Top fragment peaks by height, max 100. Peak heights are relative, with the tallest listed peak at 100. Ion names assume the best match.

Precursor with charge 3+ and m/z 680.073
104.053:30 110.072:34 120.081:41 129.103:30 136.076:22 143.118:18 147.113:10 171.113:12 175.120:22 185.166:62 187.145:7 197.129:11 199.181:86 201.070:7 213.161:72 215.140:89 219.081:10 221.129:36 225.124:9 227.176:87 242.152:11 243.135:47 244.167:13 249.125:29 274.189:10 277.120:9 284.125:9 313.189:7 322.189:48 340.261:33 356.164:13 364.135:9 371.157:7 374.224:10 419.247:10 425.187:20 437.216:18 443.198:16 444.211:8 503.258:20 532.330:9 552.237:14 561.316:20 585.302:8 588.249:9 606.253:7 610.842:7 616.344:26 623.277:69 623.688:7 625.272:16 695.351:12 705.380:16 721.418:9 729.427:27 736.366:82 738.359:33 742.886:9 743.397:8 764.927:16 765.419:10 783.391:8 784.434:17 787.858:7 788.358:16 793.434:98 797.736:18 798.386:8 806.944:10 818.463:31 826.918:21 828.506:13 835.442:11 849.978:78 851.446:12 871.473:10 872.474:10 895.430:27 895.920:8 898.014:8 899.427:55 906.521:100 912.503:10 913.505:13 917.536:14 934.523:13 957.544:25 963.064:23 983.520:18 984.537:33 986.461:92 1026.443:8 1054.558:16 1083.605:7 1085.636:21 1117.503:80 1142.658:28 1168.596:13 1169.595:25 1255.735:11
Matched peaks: 175.120: y1 +R, 503.258: y4 +EAQ, 616.344: y5 +I, 729.427: y6 +I, 828.506: y7 +V, 957.544: y8 +E, 1085.636: y9 +K, 1142.658: y10 +G, 1255.735: y11 +L, 764.927: y14++ +SGE, 793.434: y15++ +G, 849.978: y16++ +L, 906.521: y17++ +L, 963.064: y18++ +L, 227.176: b2 +IL, 340.261: b3 +L, 784.434: y15-H2O++, 898.014: y17-NH3++, 532.330: b11-H2O++, 199.181: a2
First choice: ILLLGSGELGKEVIIEAQR
Est. probability: 50%
Also possible: ILLLGSGEIGKEVIIEAQR, 50%
I/L variants: identical fragment masses.
Observed mass: 2037.197 Da
Likely interfering peptide: EIMSYIADDFR, 2+, precursor 680.32. Ions: 243.135: b2, 322.189: y2, 437.216: y3, 623.277: y5, 736.366: y6, 899.427: y7, 986.461: y8, 1117.503: y9

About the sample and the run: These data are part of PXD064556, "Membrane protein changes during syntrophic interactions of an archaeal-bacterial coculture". Organisms in this study: Nitratidesulfovibrio vulgaris str. Hildenborough and Methanococcus maripaludis S2. The proteins had been digested by trypsin. Fragmentation by HCD; spectra measured on Orbitrap Exploris 480.